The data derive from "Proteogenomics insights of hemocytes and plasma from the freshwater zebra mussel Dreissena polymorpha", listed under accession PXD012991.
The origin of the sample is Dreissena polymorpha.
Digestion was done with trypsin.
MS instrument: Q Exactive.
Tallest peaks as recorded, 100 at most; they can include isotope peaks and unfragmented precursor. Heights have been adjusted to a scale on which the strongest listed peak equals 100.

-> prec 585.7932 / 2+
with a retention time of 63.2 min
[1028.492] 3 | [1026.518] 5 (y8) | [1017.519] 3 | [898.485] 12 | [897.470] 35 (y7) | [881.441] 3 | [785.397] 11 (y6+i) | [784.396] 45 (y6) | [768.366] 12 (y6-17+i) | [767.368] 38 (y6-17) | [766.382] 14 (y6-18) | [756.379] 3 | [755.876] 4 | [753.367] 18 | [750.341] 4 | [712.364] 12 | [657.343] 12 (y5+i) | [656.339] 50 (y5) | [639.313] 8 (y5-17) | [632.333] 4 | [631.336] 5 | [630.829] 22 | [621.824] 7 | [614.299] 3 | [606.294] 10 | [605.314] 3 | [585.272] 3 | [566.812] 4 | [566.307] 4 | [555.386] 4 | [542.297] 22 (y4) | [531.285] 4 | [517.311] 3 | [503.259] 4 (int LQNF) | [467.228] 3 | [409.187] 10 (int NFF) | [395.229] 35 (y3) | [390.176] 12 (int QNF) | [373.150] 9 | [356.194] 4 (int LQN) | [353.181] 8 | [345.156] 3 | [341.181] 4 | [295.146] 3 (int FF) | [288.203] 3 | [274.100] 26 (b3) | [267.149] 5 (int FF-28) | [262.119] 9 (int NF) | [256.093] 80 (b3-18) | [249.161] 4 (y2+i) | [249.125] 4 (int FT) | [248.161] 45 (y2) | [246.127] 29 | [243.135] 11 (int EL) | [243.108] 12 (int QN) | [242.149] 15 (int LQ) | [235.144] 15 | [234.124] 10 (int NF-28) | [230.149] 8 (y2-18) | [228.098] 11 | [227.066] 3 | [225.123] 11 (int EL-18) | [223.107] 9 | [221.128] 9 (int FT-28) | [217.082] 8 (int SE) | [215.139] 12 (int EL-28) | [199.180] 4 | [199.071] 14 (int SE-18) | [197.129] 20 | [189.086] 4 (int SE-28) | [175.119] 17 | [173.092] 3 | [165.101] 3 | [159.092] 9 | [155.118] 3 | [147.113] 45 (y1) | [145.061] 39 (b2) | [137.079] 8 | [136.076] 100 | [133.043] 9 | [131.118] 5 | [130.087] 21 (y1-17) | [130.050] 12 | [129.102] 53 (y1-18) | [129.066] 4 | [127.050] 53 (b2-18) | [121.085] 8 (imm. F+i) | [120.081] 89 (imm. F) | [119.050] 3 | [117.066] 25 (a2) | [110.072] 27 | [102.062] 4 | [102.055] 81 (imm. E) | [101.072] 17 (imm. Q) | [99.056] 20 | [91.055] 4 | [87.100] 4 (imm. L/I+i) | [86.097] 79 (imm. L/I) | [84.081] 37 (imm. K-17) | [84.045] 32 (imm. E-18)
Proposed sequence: GSELQNFFTK
How sure: near certain, 99%
Modifications: none
Formula: C53H79N13O17
Precursor error: +0.1 ppm
Backbone bonds with an ion: 8 of 9
Species: Dreissena polymorpha